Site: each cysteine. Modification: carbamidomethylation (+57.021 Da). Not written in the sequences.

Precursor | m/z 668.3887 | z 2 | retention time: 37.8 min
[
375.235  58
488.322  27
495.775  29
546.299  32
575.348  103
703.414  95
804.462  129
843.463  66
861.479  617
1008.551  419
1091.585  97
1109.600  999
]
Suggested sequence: LITFGTQSISIR (99%)
Modifications: none; Formula: C60H102N16O18; Bonds covered: 8 of 11; Protein: DNA-directed RNA polymerase subunit beta'' (rpoC2, P56764); Measured neutral mass: 1334.763 Da
Ions assigned: 375.235 [y3] | 488.322 [y4] | 495.775 [y9-H2O 2+] | 546.299 [y10-H2O 2+] | 575.348 [y5] | 703.414 [y6] | 804.462 [y7] | 843.463 [y8-H2O] | 861.479 [y8] | 1008.551 [y9] | 1091.585 [y10-H2O] | 1109.600 [y10]

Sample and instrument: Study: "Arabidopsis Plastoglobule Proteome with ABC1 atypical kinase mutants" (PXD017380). The sample material stems from Arabidopsis thaliana. Digested with trypsin. The peptides were measured on Q Exactive.